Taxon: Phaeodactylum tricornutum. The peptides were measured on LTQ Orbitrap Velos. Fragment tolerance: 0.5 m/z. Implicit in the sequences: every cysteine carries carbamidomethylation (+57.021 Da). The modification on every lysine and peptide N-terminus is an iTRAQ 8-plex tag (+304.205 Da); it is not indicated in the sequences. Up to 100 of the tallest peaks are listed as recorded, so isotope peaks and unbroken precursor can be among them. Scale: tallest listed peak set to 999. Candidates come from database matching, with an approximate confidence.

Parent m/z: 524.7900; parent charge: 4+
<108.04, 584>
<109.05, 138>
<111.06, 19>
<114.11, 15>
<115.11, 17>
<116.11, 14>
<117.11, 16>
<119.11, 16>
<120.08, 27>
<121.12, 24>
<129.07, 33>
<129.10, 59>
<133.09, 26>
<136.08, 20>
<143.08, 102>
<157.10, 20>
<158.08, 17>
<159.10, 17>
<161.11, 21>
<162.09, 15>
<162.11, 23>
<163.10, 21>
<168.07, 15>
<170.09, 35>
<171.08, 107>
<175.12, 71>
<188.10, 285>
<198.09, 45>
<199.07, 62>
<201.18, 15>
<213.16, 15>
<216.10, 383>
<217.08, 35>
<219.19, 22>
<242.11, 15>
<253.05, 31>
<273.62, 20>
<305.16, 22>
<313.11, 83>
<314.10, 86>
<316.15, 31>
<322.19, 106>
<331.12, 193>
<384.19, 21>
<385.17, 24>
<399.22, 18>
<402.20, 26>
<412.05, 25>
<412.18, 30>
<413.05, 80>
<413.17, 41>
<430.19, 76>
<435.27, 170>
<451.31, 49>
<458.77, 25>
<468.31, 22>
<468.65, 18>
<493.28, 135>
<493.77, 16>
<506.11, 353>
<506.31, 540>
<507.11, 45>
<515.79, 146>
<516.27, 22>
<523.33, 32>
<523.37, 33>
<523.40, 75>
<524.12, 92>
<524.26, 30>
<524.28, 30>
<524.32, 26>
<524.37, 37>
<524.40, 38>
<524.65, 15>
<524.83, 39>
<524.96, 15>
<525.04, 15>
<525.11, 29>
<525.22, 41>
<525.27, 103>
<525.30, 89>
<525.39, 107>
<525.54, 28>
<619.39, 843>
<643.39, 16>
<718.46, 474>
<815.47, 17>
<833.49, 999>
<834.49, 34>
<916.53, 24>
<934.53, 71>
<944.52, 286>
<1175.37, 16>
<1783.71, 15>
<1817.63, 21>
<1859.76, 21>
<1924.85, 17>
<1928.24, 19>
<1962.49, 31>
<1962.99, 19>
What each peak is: nothing assigned
Match: unassigned